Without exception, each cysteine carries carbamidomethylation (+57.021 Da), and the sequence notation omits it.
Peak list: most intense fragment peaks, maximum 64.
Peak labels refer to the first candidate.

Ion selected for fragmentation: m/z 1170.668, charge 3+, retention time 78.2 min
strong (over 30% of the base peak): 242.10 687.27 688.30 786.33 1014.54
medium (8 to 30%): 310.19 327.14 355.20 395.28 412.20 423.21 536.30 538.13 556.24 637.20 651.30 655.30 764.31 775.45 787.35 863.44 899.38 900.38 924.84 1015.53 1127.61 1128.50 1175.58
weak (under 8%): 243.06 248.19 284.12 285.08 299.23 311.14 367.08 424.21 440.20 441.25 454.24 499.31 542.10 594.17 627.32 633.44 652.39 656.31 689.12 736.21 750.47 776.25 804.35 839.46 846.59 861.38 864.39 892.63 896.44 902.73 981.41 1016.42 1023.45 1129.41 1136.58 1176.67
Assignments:
y2 +TK	248.19
y6	687.27
y8 +IV	899.38
y9 +D	1014.54
y10 +L	1127.61
y14++	775.45
b3 +AAV	242.10
b4 +L	355.20
b5 +G	412.20
b6 +S	499.31
b7 +G	556.24
b8 +V	655.30
b19++	839.46
b21++ +IG	924.84
b8-H2O	637.20
a4	327.14
a8	627.32
y7 or b9	786.33
b8 M+1	656.31
y6 M+1	688.30
y8 M+1	900.38
y9 M+1	1015.53
y10 M+1	1128.50
Plausible peptides:
1. AAVLGSGVMGSGIAAHLANIGIPVLLLDIVPNDLTK (highly likely)
Modified residues: none | Monoisotopic mass: 3508.9691 Da | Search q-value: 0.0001 | Taxon: Bacillus subtilis | Precursor neutral mass: 3508.982 Da

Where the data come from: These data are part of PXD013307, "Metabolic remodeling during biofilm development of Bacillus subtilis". The origin of the sample is Bacillus subtilis subsp. subtilis NCIB 3610 = ATCC 6051 = DSM 10. Conditions of this sample: strain: NCIB 3610; material: pellicle biofilm cells; time: 32 h. Enzyme used for proteolysis: trypsin. These are HCD spectra. Expect fragment mass errors of up to 0.5 m/z.